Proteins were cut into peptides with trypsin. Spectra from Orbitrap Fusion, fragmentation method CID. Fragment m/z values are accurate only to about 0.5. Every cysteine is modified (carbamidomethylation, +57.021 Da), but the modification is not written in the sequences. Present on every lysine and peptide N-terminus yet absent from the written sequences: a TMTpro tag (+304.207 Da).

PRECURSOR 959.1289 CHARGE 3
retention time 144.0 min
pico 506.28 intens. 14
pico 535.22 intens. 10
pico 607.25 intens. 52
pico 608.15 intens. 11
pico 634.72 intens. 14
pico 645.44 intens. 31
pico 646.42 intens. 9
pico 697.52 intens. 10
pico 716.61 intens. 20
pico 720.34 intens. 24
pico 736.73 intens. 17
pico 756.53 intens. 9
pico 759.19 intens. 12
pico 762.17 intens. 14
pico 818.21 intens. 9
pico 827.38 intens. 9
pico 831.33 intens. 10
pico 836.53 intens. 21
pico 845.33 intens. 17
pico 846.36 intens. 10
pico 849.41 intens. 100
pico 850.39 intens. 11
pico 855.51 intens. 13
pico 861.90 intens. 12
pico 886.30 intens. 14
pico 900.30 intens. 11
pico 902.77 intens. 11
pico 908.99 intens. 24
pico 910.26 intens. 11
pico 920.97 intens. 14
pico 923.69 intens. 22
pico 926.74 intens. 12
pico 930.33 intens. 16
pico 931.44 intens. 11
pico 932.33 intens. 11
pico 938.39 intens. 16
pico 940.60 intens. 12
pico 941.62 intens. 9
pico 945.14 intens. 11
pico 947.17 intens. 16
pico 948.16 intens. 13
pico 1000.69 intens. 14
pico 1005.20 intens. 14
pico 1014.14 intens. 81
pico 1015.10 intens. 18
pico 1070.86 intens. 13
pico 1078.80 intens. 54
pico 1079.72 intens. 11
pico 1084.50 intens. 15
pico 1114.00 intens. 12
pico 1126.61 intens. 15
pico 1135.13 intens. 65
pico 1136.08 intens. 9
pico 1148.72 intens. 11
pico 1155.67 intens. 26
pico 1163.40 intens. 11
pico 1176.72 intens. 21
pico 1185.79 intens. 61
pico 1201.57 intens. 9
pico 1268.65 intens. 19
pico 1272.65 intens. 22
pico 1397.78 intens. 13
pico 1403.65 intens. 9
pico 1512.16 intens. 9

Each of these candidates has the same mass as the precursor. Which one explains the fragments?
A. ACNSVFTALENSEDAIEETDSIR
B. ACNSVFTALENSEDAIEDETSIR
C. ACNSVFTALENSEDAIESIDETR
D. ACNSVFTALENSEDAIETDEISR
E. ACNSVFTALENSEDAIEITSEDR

Select E (ACNSVFTALENSEDAIEITSEDR).

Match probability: 99%
Peak assignments: y4 (506.28), y5 (607.25), y6 (720.34), y7 (849.41), y17 2+ (947.17), y20 2+ (1114.00), b5 (836.53), b7 (1084.50), b8 (1155.67), b9 (1268.65), b10 (1397.78), b11 2+ (756.53), b16 2+ (1014.14), b17 2+ (1078.80), b18 2+ (1135.13), b19 2+ (1185.79), y7-H2O (831.33), b13-H2O 2+ (855.51), b16-H2O 2+ (1005.20), b19-H2O 2+ (1176.72), y5 iso1 (608.15), y7 iso1 (850.39)